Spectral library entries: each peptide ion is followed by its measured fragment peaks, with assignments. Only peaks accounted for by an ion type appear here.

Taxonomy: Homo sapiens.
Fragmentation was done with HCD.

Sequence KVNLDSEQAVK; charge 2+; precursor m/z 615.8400
129.102 999 y1-H2O
130.086 169 y1-NH3
147.113 211 y1
210.160 36 b2-H2O
211.144 35 b2-NH3
228.171 82 b2
246.181 149 y2
325.185 54 b3-NH3
445.278 90 y4
661.351 229 y6
776.375 287 y7
889.462 189 y8
914.458 65 b8
986.486 210 y9-NH3
1003.503 592 y9
1102.574 229 y10
Confidence in the match: firm, 99%

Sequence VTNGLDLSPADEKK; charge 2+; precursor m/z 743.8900
129.103 286 y1-H2O
147.114 132 y1
172.072 66 internal-NG
173.130 97 a2
201.125 138 b2
273.122 79 internal-TNG
275.210 57 y2
372.189 126 b4
386.249 78 y3-H2O
400.188 93 internal-NGLD
404.256 83 y3
485.282 64 b5
519.286 70 y4
586.816 72 y11++
643.833 486 y12++
669.356 88 y6-H2O
687.374 858 y6
694.366 274 y13++
734.892 130 precursor-H2O++
735.391 136 precursor-NH3++
774.406 897 y7
887.498 327 y8
984.514 99 y9-H2O
1002.512 999 y9
1115.600 336 y10
1172.632 313 y11
1286.680 292 y12
Confidence in the match: good, 90%